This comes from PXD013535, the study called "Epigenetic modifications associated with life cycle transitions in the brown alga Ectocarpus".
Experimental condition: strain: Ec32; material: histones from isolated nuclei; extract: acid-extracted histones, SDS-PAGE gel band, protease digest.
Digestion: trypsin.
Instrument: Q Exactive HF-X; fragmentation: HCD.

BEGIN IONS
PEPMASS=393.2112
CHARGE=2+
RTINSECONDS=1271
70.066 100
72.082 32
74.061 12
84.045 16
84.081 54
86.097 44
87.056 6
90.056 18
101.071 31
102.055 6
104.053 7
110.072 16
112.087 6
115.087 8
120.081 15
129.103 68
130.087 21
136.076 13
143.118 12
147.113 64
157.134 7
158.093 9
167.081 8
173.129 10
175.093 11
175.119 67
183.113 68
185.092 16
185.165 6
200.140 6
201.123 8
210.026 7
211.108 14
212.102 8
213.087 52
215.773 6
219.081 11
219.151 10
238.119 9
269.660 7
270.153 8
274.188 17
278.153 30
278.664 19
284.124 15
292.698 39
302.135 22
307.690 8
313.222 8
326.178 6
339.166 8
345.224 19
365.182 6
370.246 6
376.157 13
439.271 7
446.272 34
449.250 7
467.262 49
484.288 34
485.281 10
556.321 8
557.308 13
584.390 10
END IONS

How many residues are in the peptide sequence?
8 residues in total.

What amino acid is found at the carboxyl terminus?
A = alanine.

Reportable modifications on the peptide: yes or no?
The answer is no.

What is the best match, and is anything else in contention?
{"KALGNPDA": "98%"}

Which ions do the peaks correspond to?
y1	90.056
y3	302.135
b2	200.140
b3	313.222
b4	370.246
b5	484.288
y3-H2O	284.124
b2-NH3	183.113
b5-NH3	467.262
P immonium	70.066
K-NH3 immonium	84.081
L/I immonium	86.097
N immonium	87.056